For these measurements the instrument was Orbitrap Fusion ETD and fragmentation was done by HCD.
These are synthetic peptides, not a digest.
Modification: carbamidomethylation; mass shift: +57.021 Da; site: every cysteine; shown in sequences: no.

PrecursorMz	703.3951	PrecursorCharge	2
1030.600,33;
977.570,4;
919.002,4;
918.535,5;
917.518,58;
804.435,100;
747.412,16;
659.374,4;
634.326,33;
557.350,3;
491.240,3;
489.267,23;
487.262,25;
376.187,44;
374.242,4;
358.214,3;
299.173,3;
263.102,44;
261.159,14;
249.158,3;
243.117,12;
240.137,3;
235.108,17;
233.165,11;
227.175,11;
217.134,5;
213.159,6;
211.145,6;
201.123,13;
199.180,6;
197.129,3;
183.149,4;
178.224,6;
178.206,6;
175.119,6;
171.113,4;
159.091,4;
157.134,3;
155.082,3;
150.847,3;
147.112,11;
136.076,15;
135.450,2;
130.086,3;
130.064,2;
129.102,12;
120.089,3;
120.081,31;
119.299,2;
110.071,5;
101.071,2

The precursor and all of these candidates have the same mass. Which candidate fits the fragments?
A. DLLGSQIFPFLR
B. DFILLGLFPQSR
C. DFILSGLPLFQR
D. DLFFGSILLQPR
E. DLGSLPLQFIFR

B, i.e. DFILLGLFPQSR.

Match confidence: very high
Fragment assignments: 101.071 [imm(Q)]; 120.081 [imm(F)]; 171.113 [int(LG)]; 175.119 [y(1)]; 199.180 [int(IL-CO)]; 227.175 [int(IL)]; 233.165 [int(FI-CO)]; 235.108 [a(2)]; 261.159 [int(FI)]; 263.102 [b(2)]; 358.214 [int(LFP)]; 374.242 [int(FIL)]; 376.187 [b(3)]; 487.262 [y(4)]; 489.267 [b(4)]; 634.326 [y(5)]; 659.374 [b(6)]; 747.412 [y(6)]; 804.435 [y(7)]; 917.518 [y(8)]; 918.535 [y(8) iso1]; 1030.600 [y(9)]